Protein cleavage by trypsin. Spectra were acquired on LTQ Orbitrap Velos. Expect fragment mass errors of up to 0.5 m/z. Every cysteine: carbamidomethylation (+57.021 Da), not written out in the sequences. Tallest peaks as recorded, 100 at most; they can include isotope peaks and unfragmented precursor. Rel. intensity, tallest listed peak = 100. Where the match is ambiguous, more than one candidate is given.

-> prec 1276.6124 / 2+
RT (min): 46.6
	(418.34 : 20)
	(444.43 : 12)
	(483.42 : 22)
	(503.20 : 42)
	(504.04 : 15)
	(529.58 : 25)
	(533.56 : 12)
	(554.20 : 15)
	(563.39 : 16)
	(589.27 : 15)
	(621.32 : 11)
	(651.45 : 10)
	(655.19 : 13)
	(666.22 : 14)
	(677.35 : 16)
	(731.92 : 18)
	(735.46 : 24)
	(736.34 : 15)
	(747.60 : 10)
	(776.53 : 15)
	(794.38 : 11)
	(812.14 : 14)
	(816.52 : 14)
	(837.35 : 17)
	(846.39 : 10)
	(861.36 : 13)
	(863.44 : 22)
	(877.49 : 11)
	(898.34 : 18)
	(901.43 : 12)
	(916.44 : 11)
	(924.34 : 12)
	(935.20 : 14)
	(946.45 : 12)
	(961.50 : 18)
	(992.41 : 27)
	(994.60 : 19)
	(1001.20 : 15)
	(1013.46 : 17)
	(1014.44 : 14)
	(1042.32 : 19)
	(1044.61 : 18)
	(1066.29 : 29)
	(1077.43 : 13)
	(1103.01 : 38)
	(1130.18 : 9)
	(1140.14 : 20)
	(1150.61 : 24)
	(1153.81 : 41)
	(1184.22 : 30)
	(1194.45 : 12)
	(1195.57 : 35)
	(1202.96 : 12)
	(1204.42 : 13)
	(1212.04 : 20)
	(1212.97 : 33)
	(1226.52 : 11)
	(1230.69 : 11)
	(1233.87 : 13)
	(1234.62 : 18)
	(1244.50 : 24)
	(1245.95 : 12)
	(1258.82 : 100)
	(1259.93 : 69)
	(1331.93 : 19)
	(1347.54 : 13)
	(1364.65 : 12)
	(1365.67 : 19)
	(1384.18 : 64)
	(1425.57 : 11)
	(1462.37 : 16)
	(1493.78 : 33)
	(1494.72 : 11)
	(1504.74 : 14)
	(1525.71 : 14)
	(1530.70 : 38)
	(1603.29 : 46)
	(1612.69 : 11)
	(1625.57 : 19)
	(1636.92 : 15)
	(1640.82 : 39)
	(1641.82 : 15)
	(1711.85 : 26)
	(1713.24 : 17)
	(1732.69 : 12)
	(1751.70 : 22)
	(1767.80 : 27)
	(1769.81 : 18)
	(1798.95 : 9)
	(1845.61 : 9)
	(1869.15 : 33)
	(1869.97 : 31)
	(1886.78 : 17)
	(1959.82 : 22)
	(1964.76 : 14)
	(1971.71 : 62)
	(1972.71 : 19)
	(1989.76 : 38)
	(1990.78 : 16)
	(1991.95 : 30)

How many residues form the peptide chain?
23 residues long.

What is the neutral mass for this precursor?
(m/z − 1.00728) × 2 = 2551.210 Da.

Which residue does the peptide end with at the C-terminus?
It is lysine (K).

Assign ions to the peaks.
* 563.39 = y5
* 735.46 = y7 +GD
* 863.44 = y8 +K
* 992.41 = y9 +E
* 1364.65 = y12 +CLV
* 1767.80 = y16
* 1212.04 = y22^2
* 1989.76 = b18
* 846.39 = y8-NH3
* 503.20 = b5-H2O
* 666.22 = b6-H2O
* 1042.32 = b10-H2O
* 1971.71 = b18-H2O
* 1990.78 = b18 13C

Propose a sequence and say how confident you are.
EGYNGYTGAFQCLVEKGDVAFVK
How sure: high

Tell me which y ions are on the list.
y5, y7, y8, y9, y12, y16 and y22.

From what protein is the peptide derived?
Serotransferrin (Tf, P12346), residues 531 to 553; the same sequence is also encoded elsewhere (other genes: 1).

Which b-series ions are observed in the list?
b18.

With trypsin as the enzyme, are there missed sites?
It contains 1, located after K16.